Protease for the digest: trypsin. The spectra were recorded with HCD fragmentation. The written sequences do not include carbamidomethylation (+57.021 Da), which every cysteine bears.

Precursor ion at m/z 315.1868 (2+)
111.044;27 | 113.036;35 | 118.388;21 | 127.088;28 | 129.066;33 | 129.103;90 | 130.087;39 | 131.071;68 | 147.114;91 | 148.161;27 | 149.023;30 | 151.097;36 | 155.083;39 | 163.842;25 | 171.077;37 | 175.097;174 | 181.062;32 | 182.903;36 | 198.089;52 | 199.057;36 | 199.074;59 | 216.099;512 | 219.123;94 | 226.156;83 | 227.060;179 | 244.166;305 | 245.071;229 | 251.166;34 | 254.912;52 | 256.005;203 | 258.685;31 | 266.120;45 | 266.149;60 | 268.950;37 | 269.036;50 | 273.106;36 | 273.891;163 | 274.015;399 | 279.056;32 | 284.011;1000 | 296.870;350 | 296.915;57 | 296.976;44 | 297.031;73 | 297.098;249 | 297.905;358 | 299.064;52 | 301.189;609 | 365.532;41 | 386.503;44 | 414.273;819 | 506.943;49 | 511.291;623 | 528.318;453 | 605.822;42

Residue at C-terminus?
Lysine [K].

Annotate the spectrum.
127.088 is int GP-28 | 129.103 is y1-18 | 130.087 is y1-17 | 147.114 is y1 | 155.083 is int GP | 198.089 is b2-18 | 199.074 is b2-17 | 216.099 is b2 | 226.156 is y2-18 | 244.166 is y2 | 301.189 is y3 | 414.273 is y4 | 511.291 is y5-17 | 528.318 is y5

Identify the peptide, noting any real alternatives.
TNLGPK [near certain, 99%]